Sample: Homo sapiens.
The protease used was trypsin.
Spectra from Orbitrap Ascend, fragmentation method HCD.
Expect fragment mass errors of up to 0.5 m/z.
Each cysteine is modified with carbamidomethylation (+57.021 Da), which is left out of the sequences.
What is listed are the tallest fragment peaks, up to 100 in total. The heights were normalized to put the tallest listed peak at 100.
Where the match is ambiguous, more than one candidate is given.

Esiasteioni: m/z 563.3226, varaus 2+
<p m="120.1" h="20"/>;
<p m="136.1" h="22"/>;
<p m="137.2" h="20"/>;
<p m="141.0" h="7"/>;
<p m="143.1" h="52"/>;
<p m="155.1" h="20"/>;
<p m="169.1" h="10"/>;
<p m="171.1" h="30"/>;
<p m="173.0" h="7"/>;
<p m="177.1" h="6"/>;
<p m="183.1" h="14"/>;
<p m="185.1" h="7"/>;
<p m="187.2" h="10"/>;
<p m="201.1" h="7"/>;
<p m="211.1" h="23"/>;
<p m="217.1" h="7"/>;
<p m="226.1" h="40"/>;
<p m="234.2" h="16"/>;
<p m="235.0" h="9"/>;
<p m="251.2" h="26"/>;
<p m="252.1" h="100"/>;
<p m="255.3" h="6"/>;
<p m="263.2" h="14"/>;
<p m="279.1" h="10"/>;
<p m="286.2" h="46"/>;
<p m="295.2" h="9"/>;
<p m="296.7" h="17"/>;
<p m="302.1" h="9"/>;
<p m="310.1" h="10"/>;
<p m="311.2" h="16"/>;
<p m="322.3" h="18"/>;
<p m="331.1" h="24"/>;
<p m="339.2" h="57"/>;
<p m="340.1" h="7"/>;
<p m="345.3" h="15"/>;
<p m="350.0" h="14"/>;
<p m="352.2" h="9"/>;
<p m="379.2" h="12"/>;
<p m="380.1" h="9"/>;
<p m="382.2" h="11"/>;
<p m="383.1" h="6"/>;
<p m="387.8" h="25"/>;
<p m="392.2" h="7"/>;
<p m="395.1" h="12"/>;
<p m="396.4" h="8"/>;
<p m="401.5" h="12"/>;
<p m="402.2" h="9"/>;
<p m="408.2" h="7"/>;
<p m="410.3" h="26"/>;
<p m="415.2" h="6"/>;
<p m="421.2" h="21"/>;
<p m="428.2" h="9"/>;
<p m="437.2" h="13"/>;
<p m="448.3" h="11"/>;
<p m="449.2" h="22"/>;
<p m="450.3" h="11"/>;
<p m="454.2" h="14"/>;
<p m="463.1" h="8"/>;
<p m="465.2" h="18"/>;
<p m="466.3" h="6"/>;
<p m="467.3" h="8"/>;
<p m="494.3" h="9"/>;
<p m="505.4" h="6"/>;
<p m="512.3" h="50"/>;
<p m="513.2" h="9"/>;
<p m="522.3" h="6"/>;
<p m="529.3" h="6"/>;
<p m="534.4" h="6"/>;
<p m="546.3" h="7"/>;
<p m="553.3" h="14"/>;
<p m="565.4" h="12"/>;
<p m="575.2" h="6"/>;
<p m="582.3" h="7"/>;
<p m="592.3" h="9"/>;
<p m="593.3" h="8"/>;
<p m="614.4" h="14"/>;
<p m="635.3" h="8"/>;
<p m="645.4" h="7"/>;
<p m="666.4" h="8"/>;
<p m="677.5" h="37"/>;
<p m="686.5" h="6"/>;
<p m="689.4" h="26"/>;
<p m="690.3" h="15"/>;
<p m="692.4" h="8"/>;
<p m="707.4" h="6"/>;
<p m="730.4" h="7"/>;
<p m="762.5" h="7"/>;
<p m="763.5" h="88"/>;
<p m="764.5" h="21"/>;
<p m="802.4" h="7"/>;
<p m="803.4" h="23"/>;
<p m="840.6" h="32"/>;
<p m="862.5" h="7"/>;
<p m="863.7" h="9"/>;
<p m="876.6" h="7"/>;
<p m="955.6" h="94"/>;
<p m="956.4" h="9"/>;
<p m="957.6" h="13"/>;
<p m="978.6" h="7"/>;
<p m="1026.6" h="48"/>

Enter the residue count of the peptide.
A total of 10 residues.

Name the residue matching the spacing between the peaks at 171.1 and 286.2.
The distance between the peaks is 115.1, which fits the residue mass of aspartate (D), 115.0.

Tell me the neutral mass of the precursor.
1124.631 Da [(m/z − 1.00728) × 2].

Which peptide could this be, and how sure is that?
* VADYIPQLAK(+8.01)	99%

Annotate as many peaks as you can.
* 155.1 = y(1)
* 226.1 = y(2)
* 467.3 = y(4)
* 677.5 = y(6)
* 840.6 = y(7)
* 955.6 = y(8)
* 1026.6 = y(9)
* 171.1 = b(2)
* 286.2 = b(3)
* 449.2 = b(4)
* 143.1 = a(2)
* 534.4 = a(5)
* 339.2 = y(3) or y(6)^2+
* 421.2 = a(4) or y(7)^2+
* 136.1 = imm. Y
* 956.4 = y(8) isotope

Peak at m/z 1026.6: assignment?
Ion: y(9). m/z: 1026.6. Corresponds to the last 9 residues (ADYIPQLAK), charge 1+.